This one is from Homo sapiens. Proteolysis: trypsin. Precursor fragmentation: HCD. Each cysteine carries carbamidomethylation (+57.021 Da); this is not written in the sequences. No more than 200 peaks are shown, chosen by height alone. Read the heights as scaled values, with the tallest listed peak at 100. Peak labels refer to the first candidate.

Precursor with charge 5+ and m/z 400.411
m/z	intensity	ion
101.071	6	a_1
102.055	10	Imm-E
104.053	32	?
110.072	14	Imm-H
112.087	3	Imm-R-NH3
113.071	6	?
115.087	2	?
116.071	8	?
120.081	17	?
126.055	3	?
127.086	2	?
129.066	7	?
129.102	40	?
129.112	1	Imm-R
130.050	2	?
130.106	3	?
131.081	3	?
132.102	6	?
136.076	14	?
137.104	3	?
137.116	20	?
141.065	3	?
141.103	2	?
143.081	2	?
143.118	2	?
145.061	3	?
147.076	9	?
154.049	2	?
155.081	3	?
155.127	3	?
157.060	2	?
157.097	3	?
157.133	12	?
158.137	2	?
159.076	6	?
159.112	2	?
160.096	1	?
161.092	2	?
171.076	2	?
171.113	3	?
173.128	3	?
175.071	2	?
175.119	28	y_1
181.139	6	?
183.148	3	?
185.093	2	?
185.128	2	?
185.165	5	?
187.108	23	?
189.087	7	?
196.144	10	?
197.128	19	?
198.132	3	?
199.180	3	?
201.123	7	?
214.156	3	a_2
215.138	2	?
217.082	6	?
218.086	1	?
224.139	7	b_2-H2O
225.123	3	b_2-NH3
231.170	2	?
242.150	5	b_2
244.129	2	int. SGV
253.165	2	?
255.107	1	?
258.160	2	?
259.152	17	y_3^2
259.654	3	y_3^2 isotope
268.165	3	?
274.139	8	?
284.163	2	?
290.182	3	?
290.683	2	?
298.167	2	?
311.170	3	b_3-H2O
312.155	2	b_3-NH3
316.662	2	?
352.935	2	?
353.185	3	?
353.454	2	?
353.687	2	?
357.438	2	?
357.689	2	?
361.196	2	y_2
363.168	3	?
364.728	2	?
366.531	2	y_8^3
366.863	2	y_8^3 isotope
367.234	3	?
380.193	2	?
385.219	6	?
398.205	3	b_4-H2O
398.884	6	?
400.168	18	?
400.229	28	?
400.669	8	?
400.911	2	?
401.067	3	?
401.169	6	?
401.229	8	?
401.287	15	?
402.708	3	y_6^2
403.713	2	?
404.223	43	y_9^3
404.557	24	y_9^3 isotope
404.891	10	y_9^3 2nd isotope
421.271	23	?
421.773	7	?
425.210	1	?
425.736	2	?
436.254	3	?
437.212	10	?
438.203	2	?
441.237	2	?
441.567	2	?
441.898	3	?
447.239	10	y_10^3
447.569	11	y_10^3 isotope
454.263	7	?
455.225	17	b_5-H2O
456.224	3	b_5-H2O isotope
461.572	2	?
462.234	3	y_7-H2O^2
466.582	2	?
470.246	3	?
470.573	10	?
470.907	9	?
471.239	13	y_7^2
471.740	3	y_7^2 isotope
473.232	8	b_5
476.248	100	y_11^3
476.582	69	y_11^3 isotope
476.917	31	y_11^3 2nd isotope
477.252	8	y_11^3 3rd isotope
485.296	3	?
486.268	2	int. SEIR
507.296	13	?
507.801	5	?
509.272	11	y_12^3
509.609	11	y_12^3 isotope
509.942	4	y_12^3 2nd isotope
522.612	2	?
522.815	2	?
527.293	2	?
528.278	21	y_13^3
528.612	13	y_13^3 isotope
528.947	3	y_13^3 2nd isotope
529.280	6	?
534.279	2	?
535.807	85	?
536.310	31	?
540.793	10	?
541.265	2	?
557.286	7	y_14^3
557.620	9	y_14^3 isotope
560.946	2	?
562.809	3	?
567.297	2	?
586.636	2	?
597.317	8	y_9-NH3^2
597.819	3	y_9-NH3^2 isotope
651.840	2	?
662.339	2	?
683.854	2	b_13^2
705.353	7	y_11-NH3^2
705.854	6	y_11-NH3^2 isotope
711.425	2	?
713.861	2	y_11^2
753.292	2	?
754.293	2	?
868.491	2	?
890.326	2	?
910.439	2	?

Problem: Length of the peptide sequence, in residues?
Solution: Length: 17 residues.

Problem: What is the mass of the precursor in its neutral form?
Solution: Neutral mass = 5 × (m/z − 1.00728) = 1997.019 Da.

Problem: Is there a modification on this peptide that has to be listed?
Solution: Negative.

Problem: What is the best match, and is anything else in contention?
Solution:
* QLSSGVSEIRHTADRWR 99%

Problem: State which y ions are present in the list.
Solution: y1, y2, y3, y6, y7, y8, y9, y10, y11, y12, y13 and y14.

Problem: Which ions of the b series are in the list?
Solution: b2, b5 and b13.